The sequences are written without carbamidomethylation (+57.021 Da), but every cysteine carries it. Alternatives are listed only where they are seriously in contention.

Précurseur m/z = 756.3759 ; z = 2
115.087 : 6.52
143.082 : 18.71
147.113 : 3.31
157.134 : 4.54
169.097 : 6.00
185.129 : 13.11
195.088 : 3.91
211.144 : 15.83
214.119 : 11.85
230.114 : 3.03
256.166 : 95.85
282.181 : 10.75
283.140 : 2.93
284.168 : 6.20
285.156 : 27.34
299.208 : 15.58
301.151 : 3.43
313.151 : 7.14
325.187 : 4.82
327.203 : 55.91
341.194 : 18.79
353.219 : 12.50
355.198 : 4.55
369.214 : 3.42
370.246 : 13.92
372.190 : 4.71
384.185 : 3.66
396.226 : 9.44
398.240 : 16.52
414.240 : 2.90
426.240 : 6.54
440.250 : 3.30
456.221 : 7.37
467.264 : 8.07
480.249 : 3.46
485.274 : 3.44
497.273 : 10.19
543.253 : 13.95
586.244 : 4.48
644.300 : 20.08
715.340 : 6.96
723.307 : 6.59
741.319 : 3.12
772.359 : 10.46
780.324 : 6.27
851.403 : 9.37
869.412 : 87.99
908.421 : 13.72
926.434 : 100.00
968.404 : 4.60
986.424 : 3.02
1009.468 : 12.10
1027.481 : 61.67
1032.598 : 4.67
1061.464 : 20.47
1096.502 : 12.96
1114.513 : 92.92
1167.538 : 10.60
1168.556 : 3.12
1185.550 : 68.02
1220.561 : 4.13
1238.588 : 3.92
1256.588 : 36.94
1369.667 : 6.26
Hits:
1. AALAASTGPGATSDGHK [99%]
Modifications: none
Mass error: -0.2 ppm
Share of listed intensity explained: 80%
Bonds covered: 14 of 16
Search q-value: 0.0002
Taxon: Streptomyces rimosus
Ion assignments: y10 (926.43), b3 (256.17), y12 (1114.51), y9 (869.41), y13 (1185.55), y11 (1027.48), b4 (327.20), y14 (1256.59), y6 (644.30), y3 (341.19), b2 (143.08), b5 (398.24), a4 (299.21), y5 (543.25), a5 (370.25), y10-H2O (908.42), internal-AL (185.13), y12-H2O (1096.50), y11-H2O (1009.47), y13-H2O (1167.54), y8 (772.36), y9-H2O (851.40), b6-H2O (467.26), y4 (456.22), internal-TGPG (313.15), y7 (715.34), a2 (115.09), y15 (1369.67), internal-AL-CO (157.13), y14-H2O (1238.59), internal-GH (195.09), b6 (485.27), y1 (147.11), internal-AAS (230.11), internal-GPGA (283.14)

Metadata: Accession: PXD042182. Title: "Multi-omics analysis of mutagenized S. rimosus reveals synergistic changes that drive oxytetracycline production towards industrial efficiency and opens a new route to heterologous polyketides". Biological source: Streptomyces rimosus subsp. rimosus. The enzyme used for digestion was trypsin. Recorded on Q Exactive HF. Fragment peaks have been charge-reduced to 1+ wherever their charge could be determined.